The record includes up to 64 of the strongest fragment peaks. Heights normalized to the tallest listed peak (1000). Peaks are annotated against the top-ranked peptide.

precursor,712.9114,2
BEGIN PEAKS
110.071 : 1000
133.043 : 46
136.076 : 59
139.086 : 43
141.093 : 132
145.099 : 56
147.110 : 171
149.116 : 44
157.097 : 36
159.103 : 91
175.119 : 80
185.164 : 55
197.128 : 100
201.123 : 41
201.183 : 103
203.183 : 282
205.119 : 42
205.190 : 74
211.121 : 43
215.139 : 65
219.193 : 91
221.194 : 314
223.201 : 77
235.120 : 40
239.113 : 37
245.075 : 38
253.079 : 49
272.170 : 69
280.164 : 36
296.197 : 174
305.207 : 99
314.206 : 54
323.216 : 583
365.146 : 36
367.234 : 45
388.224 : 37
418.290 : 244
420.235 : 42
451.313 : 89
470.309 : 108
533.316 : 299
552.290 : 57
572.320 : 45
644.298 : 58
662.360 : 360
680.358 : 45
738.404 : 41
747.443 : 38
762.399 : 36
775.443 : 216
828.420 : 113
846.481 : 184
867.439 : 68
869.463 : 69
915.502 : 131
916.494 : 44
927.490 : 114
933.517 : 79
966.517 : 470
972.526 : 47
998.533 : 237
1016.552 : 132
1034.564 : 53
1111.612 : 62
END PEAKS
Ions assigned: 175.119 is y1, 272.170 is y2, 470.309 is y4, 828.420 is y8, 927.490 is y9, 998.533 is y10, 1111.612 is y11, 215.139 is b2, 314.206 is b3, 197.128 is b2-18, 296.197 is b3-18
Rank 1: LTVIAVDGADVVPR 99%
Mods: none
Molecular formula: C63H109N17O20
Calculated mass: 1423.8035 Da
Precursor error: +3.3 ppm
Explained intensity: 15%
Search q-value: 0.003
Organism: Penaeus vannamei
Order not shown by the fragments: L1-T2, D7-D10

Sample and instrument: Organism of origin: Penaeus vannamei. Sample details: material: hepatopancreas; treatment: white spot syndrome virus infection; time: 12 h post infection. The peptides result from digestion with trypsin. Mass spectrometer used: Q Exactive HF.